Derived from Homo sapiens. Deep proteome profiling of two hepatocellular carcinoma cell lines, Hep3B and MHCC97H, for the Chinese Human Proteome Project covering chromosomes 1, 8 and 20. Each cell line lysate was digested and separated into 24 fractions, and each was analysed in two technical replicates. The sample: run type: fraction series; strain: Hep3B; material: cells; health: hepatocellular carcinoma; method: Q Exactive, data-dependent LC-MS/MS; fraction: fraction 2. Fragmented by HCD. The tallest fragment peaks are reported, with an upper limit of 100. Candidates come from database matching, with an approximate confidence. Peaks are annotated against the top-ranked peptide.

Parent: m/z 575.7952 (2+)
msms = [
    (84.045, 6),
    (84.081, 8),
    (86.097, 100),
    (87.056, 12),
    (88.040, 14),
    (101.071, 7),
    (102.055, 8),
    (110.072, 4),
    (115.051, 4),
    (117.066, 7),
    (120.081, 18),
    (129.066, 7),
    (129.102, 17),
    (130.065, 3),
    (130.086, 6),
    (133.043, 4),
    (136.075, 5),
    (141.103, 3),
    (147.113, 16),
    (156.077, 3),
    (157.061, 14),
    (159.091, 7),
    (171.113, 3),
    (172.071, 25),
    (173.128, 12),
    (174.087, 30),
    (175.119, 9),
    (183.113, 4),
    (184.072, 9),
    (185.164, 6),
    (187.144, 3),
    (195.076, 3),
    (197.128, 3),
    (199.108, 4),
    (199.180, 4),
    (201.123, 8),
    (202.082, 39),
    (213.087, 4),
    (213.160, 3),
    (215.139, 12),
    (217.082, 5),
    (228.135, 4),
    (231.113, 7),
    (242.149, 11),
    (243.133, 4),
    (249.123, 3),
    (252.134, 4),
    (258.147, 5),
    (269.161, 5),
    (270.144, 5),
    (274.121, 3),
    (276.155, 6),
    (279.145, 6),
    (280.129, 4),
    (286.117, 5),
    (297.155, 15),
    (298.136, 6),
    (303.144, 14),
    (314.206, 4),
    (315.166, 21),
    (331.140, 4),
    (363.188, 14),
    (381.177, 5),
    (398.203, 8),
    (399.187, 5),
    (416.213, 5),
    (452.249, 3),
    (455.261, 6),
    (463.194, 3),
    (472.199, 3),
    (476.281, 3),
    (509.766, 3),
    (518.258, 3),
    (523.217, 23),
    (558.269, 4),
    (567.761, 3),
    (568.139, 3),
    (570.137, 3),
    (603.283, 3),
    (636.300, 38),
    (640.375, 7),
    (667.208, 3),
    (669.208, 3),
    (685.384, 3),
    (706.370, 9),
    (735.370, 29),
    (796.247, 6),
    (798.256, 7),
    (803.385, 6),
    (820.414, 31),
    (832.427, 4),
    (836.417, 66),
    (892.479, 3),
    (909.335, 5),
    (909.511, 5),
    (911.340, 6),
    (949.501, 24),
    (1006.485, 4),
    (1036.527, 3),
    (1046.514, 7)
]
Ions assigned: immonium E-H2O at 84.045, immonium K-NH3 at 84.081, immonium L/I at 86.097, a1 at 87.056, immonium E at 102.055, y1-H2O at 129.102, y1-NH3 at 130.086, immonium C(cam) at 133.043, y1 at 147.113, int. SL-CO at 173.128, a2 at 174.087, int. SL-H2O at 183.113, b2-H2O at 184.072, int. VL-CO at 185.164, int. LT-CO at 187.144, int. LT-H2O at 197.128, int. SL at 201.123, b2 at 202.082, int. VL at 213.160, int. LT at 215.139, int. SE at 217.082, y2-H2O at 258.147, int. LC[Carbamidomethyl] at 274.121, y2 at 276.155, b3-H2O at 297.155, b3-NH3 at 298.136, int. LTV at 314.206, b3 at 315.166, y3 at 363.188, b4-H2O at 398.203, b4-NH3 at 399.187, b4 at 416.213, y9-H2O++ at 509.766, y4 at 523.217, y5 at 636.300, y6 at 735.370, y7 at 836.417, y8 at 949.501, y9 at 1036.527
Assignment: NSLTVLC[Carbamidomethyl]SEK
Estimated confidence: 90%
Chemical formula: C47H83N13O18S
Error: +5.1 ppm
Backbone bonds with an ion: 9 of 9
Source protein: Eukaryotic translation initiation factor 3 subunit J (EIF3J, O75822)
Protein positions: 201-210
Species: Homo sapiens
Measured neutral mass: 1149.576 Da
Order not shown by the fragments: none